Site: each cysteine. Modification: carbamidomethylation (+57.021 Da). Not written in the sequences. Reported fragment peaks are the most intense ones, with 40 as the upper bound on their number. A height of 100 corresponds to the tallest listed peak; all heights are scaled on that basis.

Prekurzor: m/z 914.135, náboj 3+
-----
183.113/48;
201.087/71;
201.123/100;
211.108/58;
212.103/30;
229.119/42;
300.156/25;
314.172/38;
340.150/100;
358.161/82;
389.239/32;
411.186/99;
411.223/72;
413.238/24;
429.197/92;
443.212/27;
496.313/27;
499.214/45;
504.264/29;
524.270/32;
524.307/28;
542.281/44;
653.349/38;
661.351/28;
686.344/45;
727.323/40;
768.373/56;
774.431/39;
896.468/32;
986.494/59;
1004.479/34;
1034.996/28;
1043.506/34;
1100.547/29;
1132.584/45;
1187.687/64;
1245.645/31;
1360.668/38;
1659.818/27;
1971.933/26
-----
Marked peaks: 201.087 is internal EA, 201.123 is a2, 211.108 is b2-H2O, 212.103 is internal NP, 229.119 is b2, 300.156 is internal VEA, 314.172 is internal EAI, 340.150 is b3-H2O, 358.161 is b3, 389.239 is y3, 411.186 is b4-H2O, 413.238 is internal VEAI, 429.197 is b4, 499.214 is internal PTNAD, 524.270 is b5-H2O, 542.281 is b5, 661.351 is y6, 774.431 is y7, 986.494 is y18^2, 1004.479 is y9, 1034.996 is y19-NH3^2, 1043.506 is y19^2, 1132.584 is y10, 1245.645 is y11, 1659.818 is y15
Peptide call: EVEAIINPTNADIDLKDDLGNTLEK
Confidence: firm
Monoisotopic mass: 2739.3814 Da | Intensity explained: 67% | Order taken from the database: E1-V2, P8-N10, A11-D14, G20-T22, L23-K25

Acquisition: Organism: Homo sapiens. Recorded for this sample: clinical group: histologically normal; time: adult; material: retina; extract: basic reversed-phase peptide fractionation; method: basic reversed-phase fractionation, LTQ Orbitrap Elite; fraction: 03. Fragmentation mode: HCD.